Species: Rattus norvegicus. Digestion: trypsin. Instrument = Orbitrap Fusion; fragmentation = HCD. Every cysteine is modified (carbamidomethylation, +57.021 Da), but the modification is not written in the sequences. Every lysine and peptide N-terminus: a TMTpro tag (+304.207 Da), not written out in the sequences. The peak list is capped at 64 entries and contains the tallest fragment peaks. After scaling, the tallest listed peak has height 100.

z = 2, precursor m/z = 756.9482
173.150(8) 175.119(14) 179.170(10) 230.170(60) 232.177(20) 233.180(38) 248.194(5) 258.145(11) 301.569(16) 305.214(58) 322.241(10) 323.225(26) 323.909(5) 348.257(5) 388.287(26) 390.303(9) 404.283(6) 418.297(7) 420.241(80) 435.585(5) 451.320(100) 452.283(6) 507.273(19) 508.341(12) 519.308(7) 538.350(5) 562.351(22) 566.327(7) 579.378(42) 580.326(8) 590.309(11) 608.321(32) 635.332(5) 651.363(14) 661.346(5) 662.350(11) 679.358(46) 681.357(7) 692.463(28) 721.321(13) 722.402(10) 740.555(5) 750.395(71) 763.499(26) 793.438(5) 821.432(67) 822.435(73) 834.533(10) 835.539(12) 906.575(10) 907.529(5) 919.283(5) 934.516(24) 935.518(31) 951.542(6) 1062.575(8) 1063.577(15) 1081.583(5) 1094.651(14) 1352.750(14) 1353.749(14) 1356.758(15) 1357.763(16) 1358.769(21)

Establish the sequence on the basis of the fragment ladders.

The precursor, m/z 756.9482 with charge state 2+, has neutral mass 1511.882 Da.

y ions: C-terminus first, starting mass water plus a proton (19.018):
y1 451.320: +432.302 = K(+304.21)
y2 579.378: +128.058 = Q
y3 692.463: +113.085 = L/I
y4 763.499: +71.036 = A
y5 834.533: +71.034 = A
Last y -> MH+ (whole peptide): 678.36 = a gap, left open

In the b series, reading runs from the N-terminus and begins at a proton (1.007):
b1 420.241: +419.234 = D with the terminal +304.21
b2 507.273: +87.032 = S
b3 608.321: +101.048 = T
b4 679.358: +71.037 = A
b5 750.395: +71.037 = A
b6 821.432: +71.037 = A
b7 934.516: +113.084 = L/I
b8 1062.575: +128.059 = Q
From the last b ion up to MH+ less water: 432.30 = K(+304.21)

Match: DSTAAALQK, calculated mass 1511.880 Da. Note that the steps do not separate L from I.

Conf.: high
Assignments: tag ion 305.214, b1 420.241, y1 451.320, b2 507.273, y2-NH3 562.351, y2 579.378, a3 580.326, b3-H2O 590.309, b3 608.321, a4 651.363, b4-H2O 661.346, b4 679.358, y3 692.463, a5 722.402, b5 750.395, y4 763.499, a6 793.438, b6 821.432, y5 834.533, b7 934.516, b8 1062.575